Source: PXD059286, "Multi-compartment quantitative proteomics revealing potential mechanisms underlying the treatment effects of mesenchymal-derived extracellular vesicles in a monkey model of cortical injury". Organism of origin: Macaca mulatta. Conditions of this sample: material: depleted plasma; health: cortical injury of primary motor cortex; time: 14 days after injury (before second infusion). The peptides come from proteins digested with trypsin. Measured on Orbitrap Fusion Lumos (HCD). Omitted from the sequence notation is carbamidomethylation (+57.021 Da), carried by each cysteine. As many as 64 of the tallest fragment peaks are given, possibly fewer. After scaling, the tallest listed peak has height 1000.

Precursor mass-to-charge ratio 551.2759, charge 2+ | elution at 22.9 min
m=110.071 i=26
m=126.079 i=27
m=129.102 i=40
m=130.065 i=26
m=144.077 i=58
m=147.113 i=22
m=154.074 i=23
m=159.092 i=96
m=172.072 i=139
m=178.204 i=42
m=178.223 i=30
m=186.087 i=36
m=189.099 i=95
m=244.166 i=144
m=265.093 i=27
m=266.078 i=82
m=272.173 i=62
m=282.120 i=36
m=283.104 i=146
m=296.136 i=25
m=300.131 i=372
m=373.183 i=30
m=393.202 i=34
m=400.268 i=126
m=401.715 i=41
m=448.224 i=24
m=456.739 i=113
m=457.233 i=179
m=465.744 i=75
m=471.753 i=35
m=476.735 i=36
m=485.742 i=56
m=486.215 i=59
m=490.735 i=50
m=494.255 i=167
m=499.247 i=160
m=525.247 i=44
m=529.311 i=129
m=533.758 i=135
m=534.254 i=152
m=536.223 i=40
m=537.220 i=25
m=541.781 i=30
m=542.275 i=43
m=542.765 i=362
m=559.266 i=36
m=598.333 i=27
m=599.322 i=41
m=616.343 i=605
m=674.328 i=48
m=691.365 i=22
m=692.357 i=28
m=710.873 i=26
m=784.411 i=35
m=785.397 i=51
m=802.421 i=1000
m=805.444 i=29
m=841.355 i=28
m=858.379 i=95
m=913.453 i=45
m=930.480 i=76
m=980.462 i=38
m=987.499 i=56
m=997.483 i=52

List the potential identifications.
1) NGQWSERPK, confident

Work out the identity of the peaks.
129.102 is y1-H2O, 144.077 is a2, 147.113 is y1, 159.092 is imm. W, 172.072 is b2, 186.087 is internal GQ, 244.166 is y2, 282.120 is b3-H2O, 283.104 is b3-NH3, 300.131 is b3, 373.183 is internal SER, 393.202 is y6-NH3^2, 400.268 is y3, 401.715 is y6^2, 456.739 is y7-H2O^2, 457.233 is y7-NH3^2, 465.744 is y7^2, 485.742 is y8-NH3^2, 486.215 is b4, 494.255 is y8^2, 529.311 is y4, 542.275 is parent-H2O^2, 542.765 is parent-NH3^2, 559.266 is internal WSER, 598.333 is y5-H2O, 599.322 is y5-NH3, 616.343 is y5, 784.411 is y6-H2O, 785.397 is y6-NH3, 802.421 is y6, 841.355 is b7-NH3, 913.453 is y7-NH3, 930.480 is y7, 987.499 is y8

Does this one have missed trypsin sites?
There are none.